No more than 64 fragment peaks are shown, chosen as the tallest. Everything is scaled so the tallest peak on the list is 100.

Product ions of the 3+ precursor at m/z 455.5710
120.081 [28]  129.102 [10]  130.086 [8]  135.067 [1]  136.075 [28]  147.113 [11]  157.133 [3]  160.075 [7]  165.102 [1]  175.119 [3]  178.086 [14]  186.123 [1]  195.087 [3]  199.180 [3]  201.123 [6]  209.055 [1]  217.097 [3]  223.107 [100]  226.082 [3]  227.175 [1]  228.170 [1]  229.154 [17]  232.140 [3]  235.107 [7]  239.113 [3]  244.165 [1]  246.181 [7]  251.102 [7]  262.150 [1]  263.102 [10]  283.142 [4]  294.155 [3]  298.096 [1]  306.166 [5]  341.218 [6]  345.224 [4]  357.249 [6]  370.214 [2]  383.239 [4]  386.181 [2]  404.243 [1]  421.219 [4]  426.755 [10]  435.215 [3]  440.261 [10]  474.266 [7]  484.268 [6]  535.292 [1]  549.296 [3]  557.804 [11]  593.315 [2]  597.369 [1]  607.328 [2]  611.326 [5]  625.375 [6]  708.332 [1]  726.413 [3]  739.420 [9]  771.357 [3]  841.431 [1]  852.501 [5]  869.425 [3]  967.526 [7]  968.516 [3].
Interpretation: SYFDLNK[Carbamidomethyl]GHVK (high)
Theoretical neutral mass: 1363.6884 Da
Share of listed intensity explained: 71%
Backbone bonds with an ion: 9 of 10
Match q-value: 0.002
From protein: Dolichyl-diphosphooligosaccharide--protein glycosyltransferase subunit 1 (OST1, P41543)
Protein's organism: Saccharomyces cerevisiae
Neutral mass: 1363.691 Da
Fragment ions:
120.081 [28] [immonium F]  129.102 [10] [y(1)-H2O+]  130.086 [8] [y(1)-NH3+]  135.067 [1] [n/a]  136.075 [28] [immonium Y]  147.113 [11] [y(1)+]  157.133 [3] [n/a]  160.075 [7] [n/a]  165.102 [1] [n/a]  175.119 [3] [n/a]  178.086 [14] [n/a]  186.123 [1] [n/a]  195.087 [3] [int GH]  199.180 [3] [n/a]  201.123 [6] [n/a]  209.055 [1] [n/a]  217.097 [3] [n/a]  223.107 [100] [a(2)+]  226.082 [3] [n/a]  227.175 [1] [n/a]  228.170 [1] [y(2)-H2O+]  229.154 [17] [y(2)-NH3+]  232.140 [3] [n/a]  235.107 [7] [int FD-CO]  239.113 [3] [n/a]  244.165 [1] [n/a]  246.181 [7] [y(2)+]  251.102 [7] [b(2)+]  262.150 [1] [n/a]  263.102 [10] [int FD]  283.142 [4] [n/a]  294.155 [3] [int GHV]  298.096 [1] [n/a]  306.166 [5] [n/a]  341.218 [6] [n/a]  345.224 [4] [n/a]  357.249 [6] [n/a]  370.214 [2] [y(6)++]  383.239 [4] [y(3)+]  386.181 [2] [n/a]  404.243 [1] [n/a]  421.219 [4] [n/a]  426.755 [10] [y(7)++]  435.215 [3] [n/a]  440.261 [10] [y(4)+]  474.266 [7] [n/a]  484.268 [6] [y(8)++]  535.292 [1] [n/a]  549.296 [3] [n/a]  557.804 [11] [y(9)++]  593.315 [2] [n/a]  597.369 [1] [n/a]  607.328 [2] [n/a]  611.326 [5] [n/a]  625.375 [6] [y(5)+]  708.332 [1] [n/a]  726.413 [3] [n/a]  739.420 [9] [y(6)+]  771.357 [3] [n/a]  841.431 [1] [n/a]  852.501 [5] [y(7)+]  869.425 [3] [n/a]  967.526 [7] [y(8)+]  968.516 [3] [n/a].

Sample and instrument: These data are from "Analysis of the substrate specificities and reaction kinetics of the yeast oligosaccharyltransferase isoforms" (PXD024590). The sample derives from Saccharomyces cerevisiae. Digestion protease: trypsin. Spectra were acquired by HCD fragmentation; the instrument was Q Exactive.